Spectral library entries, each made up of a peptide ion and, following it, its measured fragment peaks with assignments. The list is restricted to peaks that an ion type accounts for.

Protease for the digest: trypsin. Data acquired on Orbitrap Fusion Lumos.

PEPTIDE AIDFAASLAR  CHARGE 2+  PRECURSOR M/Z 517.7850
120.081/35 [immonium F]
157.133/591 [a2]
175.119/77 [y1]
185.128/167 [b2]
201.123/11 [SL internal]
219.112/14 [FA internal]
229.120/27 [ID internal]
235.107/87 [DF-CO internal]
246.156/21 [y2]
263.102/48 [DF internal]
300.155/192 [b3]
334.139/79 [DFA internal]
342.213/15 [y3-NH3]
359.240/20 [y3]
405.175/42 [DFAA internal]
419.229/18 [a4]
446.272/112 [y4]
447.220/13 [b4]
500.284/14 [y5-NH3]
588.346/406 [y6]
735.414/344 [y7]
832.422/52 [y8-H2O]
850.440/1000 [y8]
Est. probability: 0.99

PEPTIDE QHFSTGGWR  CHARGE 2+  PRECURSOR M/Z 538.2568
110.071/68 [immonium H]
120.080/13 [immonium F]
158.092/20 [y1-NH3]
159.091/22 [immonium W]
175.119/59 [y1]
248.114/211 [b2-H2O]
249.097/539 [b2-NH3]
257.139/20 [HF-CO internal]
266.124/63 [b2]
285.135/33 [HF internal]
344.172/21 [y2-NH3]
395.183/29 [b3-H2O]
396.166/108 [b3-NH3]
413.193/32 [b3]
418.217/16 [y3]
458.213/22 [y4-NH3]
475.240/118 [y4]
483.197/30 [b4-NH3]
559.266/13 [y5-NH3]
576.288/142 [y5]
645.309/16 [y6-H2O]
646.296/15 [y6-NH3]
663.319/529 [y6]
792.374/35 [y7-H2O]
793.366/35 [y7-NH3]
810.387/1000 [y7]
947.446/150 [y8]
Est. probability: 0.99

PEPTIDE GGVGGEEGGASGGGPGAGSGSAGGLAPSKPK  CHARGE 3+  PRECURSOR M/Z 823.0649
129.102/234 [y1-H2O]
169.097/86 [AP internal]
185.092/67 [PS internal]
198.123/64 [SK-H2O internal]
214.118/81 [b3]
216.132/92 [SK internal]
226.119/49 [PGA internal]
226.154/101 [y2-H2O]
243.144/56 [a4]
244.092/130 [GGE internal]
244.165/385 [y2]
259.092/88 [EE internal]
269.123/54 [GGGP internal]
271.139/71 [b4]
283.139/71 [GPGA internal]
313.186/658 [PSK internal]
372.262/80 [y3]
373.131/49 [GGEE internal]
384.225/90 [APSK internal]
429.211/73 [a6]
439.189/90 [b6-H2O]
457.202/55 [b6]
556.344/1000 [y5]
568.239/76 [b7-H2O]
586.249/98 [b7]
625.258/54 [b8-H2O]
627.384/361 [y6]
642.854/59 [y15++]
740.475/61 [y7]
797.488/83 [y8]
839.935/63 [y21-H2O++]
840.333/55 [b11-H2O]
854.508/433 [y9]
925.549/244 [y10]
941.466/109 [y24++]
997.489/61 [y25-NH3++]
1011.414/70 [b14-H2O]
1029.410/89 [b14]
1069.592/296 [y12]
1156.630/182 [y13]
1213.649/547 [y14]
1284.688/127 [y15]
1420.757/104 [y17-H2O]
1438.753/343 [y17]
1696.855/321 [y21]
2010.973/133 [y25]
Est. probability: 0.99

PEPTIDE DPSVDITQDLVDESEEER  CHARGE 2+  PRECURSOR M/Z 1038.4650
175.119/144 [y1]
185.091/305 [a2]
187.108/69 [SV internal]
195.075/111 [b2-H2O]
213.086/240 [b2]
282.108/1000 [b3-H2O]
300.118/410 [b3]
302.135/98 [SVD internal]
304.161/208 [y2]
345.138/90 [TQD internal]
371.194/76 [a4]
381.177/237 [b4-H2O]
399.189/265 [b4]
433.205/105 [y3]
496.206/89 [b5-H2O]
514.213/627 [b5]
599.300/68 [a6]
627.298/247 [b6]
649.272/240 [y5]
778.321/485 [y6]
893.345/509 [y7]
992.416/292 [y8]
1105.500/558 [y9]
1220.526/442 [y10]
1331.566/278 [y11-NH3]
1348.581/316 [y11]
1449.633/923 [y12]
1562.733/99 [y13]
1677.739/394 [y14]
Est. probability: 0.99

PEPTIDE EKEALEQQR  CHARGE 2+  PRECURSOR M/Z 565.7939
102.055/21 [a1]
158.092/10 [y1-NH3]
175.119/79 [y1]
201.086/16 [EA internal]
240.134/393 [b2-H2O]
258.145/57 [b2]
303.177/50 [y2]
311.172/19 [KEA-H2O internal]
329.181/13 [KEA internal]
369.176/131 [b3-H2O]
387.187/125 [b3]
414.211/31 [y3-NH3]
431.235/175 [y3]
440.213/89 [b4-H2O]
458.224/22 [b4]
542.267/23 [y4-H2O]
553.297/40 [b5-H2O]
560.277/384 [y4]
656.335/20 [y5-NH3]
673.361/393 [y5]
682.346/17 [b6-H2O]
727.375/19 [y6-NH3]
744.398/698 [y6]
855.431/79 [y7-H2O]
856.420/56 [y7-NH3]
873.440/1000 [y7]
984.511/23 [y8-NH3]
1001.534/160 [y8]
Est. probability: 0.99